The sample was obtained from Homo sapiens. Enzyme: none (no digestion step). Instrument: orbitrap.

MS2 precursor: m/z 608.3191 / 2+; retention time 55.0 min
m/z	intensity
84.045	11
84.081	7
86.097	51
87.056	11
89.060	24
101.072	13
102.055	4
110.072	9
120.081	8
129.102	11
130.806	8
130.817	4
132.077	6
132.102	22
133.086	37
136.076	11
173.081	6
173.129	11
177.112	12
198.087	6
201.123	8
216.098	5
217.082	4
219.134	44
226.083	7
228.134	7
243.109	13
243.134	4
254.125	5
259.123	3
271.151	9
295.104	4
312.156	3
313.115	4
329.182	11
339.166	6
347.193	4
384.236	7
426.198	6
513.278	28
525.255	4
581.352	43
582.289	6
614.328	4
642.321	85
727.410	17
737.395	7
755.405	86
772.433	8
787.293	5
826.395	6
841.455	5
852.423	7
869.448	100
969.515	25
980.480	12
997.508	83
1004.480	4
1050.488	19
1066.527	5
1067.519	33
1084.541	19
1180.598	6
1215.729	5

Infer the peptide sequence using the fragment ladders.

With a charge of 2+, the precursor at m/z 608.3191 amounts to 1214.624 Da as a neutral molecule.

y ladder as read from the C-terminus, with water plus a proton (19.018) as the base:
y1 132.102: +113.084 = L/I
y2 219.134: +87.032 = S
y3 347.193: +128.059 = Q
MH+ minus the last y ion: 868.44 = an unread stretch

From a start of one proton (1.007), the b ions read from the N-terminal end:
b2 271.151: +270.144 = a gap that may be N + R (this step gives no order)
b3 384.236: +113.085 = L/I
b4 513.278: +129.042 = E
b5 642.321: +129.043 = E
b6 755.405: +113.084 = L/I
b7 869.448: +114.043 = N
b8 997.508: +128.060 = Q
b9 1084.541: +87.033 = S
Mass difference, last b ion to MH+ minus H2O: 113.08 = L/I

Putting the steps together: {270.144}LEELNQSL. This is not a full sequence. L stands for leucine or isoleucine, which have the same mass.

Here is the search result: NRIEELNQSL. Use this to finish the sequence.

270.144 Da is NR, whose residues add up to 270.144.
Whole peptide: calculated 1214.626 Da, measured 1214.624.

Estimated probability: 0.99
Peaks accounted for: 84.045 [imm. E-H2O], 86.097 [imm. L/I], 87.056 [a1], 101.072 [imm. Q], 102.055 [imm. E], 132.102 [y1], 198.087 [int QS-H2O], 201.123 [y2-H2O], 216.098 [int QS], 219.134 [y2], 228.134 [int LN], 243.109 [int NQ], 243.134 [int IE], 254.125 [b2-NH3], 271.151 [b2], 329.182 [y3-H2O], 347.193 [y3], 384.236 [b3], 513.278 [b4], 614.328 [a5], 642.321 [b5], 727.410 [a6], 737.395 [b6-H2O], 755.405 [b6], 841.455 [a7], 852.423 [b7-NH3], 869.448 [b7], 969.515 [a8], 980.480 [b8-NH3], 997.508 [b8], 1066.527 [b9-H2O], 1067.519 [b9-NH3], 1084.541 [b9]